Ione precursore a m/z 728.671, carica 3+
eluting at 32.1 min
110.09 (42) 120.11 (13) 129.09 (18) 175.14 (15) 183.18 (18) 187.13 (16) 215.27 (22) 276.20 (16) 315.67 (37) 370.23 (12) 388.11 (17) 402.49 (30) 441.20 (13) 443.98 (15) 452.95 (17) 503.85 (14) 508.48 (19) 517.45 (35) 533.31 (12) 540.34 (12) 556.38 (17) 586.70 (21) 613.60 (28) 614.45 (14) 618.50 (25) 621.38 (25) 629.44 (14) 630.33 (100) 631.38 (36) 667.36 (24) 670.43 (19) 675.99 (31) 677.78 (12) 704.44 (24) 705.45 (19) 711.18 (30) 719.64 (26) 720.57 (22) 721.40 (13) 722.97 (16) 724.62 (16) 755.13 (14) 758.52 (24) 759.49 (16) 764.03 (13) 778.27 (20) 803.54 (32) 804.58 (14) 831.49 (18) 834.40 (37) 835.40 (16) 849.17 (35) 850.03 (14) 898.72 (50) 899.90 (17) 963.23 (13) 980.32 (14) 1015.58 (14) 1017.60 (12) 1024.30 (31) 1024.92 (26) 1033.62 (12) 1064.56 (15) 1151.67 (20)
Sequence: HPRPSLDTESDN[Deamidated]GFPQETR
Match confidence: 98%
Other candidates: none
Modifications: deamidation on N12 | Molecular formula: C91H138N28O35 | Calculated monoisotopic mass: 2182.9879 Da | Share of listed intensity explained: 51% | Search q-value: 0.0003 | Source protein: Uncharacterized protein (TGME49_234250, S8ETW5) | Position in protein: 907-925 | Order not shown by the fragments: P2-P4, S5-D7, Q16-E17
Identified fragments:
110.09 (42) [immonium H] 120.11 (13) [immonium F] 129.09 (18) [none] 175.14 (15) [y_1] 183.18 (18) [none] 187.13 (16) [none] 215.27 (22) [none] 276.20 (16) [y_2] 315.67 (37) [y_5(2+)] 370.23 (12) [none] 388.11 (17) [none] 402.49 (30) [b_7(2+)] 441.20 (13) [none] 443.98 (15) [none] 452.95 (17) [b_8(2+)] 503.85 (14) [none] 508.48 (19) [b_9-18(2+)] 517.45 (35) [b_9(2+)] 533.31 (12) [y_4] 540.34 (12) [none] 556.38 (17) [none] 586.70 (21) [none] 613.60 (28) [none] 614.45 (14) [none] 618.50 (25) [b_11(2+)] 621.38 (25) [none] 629.44 (14) [none] 630.33 (100) [y_5] 631.38 (36) [y_5 M+1] 667.36 (24) [none] 670.43 (19) [b_6-18] 675.99 (31) [b_12(2+)] 677.78 (12) [none] 704.44 (24) [b_13(2+)] 705.45 (19) [none] 711.18 (30) [none] 719.64 (26) [none] 720.57 (22) [none] 721.40 (13) [none] 722.97 (16) [prec-18(3+)] 724.62 (16) [none] 755.13 (14) [none] 758.52 (24) [none] 759.49 (16) [none] 764.03 (13) [none] 778.27 (20) [b_14(2+)] 803.54 (32) [b_7] 804.58 (14) [b_7 M+1] 831.49 (18) [none] 834.40 (37) [y_7] 835.40 (16) [y_7 M+1] 849.17 (35) [y_15(2+)] 850.03 (14) [none] 898.72 (50) [none] 899.90 (17) [none] 963.23 (13) [none] 980.32 (14) [none] 1015.58 (14) [none] 1017.60 (12) [none] 1024.30 (31) [y_18(2+)] 1024.92 (26) [none] 1033.62 (12) [b_9] 1064.56 (15) [y_9] 1151.67 (20) [y_10]

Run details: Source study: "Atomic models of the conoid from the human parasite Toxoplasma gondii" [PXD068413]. organism=Toxoplasma gondii. Cleaved with trypsin. Instrument = Orbitrap Eclipse. Fragment tolerance: 0.5 m/z.